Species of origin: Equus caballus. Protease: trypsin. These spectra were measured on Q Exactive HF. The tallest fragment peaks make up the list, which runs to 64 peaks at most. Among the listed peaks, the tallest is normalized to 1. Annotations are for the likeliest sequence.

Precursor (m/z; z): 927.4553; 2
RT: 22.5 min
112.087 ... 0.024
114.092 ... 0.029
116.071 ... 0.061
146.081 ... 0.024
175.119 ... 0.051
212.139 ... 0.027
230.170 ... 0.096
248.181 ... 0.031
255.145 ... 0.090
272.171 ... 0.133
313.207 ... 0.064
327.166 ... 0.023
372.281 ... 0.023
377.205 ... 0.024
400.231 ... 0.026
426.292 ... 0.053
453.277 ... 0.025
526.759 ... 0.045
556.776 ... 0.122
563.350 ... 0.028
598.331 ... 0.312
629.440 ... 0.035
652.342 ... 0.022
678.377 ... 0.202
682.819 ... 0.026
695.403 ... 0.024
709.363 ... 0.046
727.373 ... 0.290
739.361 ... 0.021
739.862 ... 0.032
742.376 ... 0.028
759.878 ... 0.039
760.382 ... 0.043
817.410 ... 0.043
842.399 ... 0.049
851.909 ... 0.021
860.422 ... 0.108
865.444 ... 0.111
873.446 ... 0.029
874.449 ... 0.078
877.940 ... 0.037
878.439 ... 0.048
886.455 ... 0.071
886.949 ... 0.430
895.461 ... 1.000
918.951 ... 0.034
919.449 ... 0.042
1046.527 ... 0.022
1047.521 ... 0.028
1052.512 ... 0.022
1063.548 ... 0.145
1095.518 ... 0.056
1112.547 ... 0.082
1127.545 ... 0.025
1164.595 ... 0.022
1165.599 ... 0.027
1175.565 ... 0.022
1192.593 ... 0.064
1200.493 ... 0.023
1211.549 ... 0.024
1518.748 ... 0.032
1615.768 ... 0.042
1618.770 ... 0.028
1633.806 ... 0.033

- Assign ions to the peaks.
  112.087: imm. R-NH3
175.119: y1
230.170: intact tag
255.145: y2-NH3
272.171: y2
327.166: internal PTQ
377.205: b1
400.231: y3
426.292: b2-CH4SO
556.776: y9 2+
563.350: b3-CH4SO
598.331: y5
678.377: b4-CH4SO
682.819: y11 2+
709.363: y6-H2O
727.373: y6
739.361: y12 2+
739.862: y12 2+ 13C
742.376: b4
842.399: y7
895.461: prec-CH4SO 2+
918.951: prec-NH3 2+
919.449: prec-NH3 2+ 13C
1063.548: b7-CH4SO
1095.518: y9-NH3
1112.547: y9
1127.545: b7
1192.593: b8-CH4SO
1518.748: b11-CH4SO

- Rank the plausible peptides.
  1. [+229.1629]-M[+15.9949]LHDNRDEPTQPR | confident

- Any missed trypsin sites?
  1 skipped, after R6.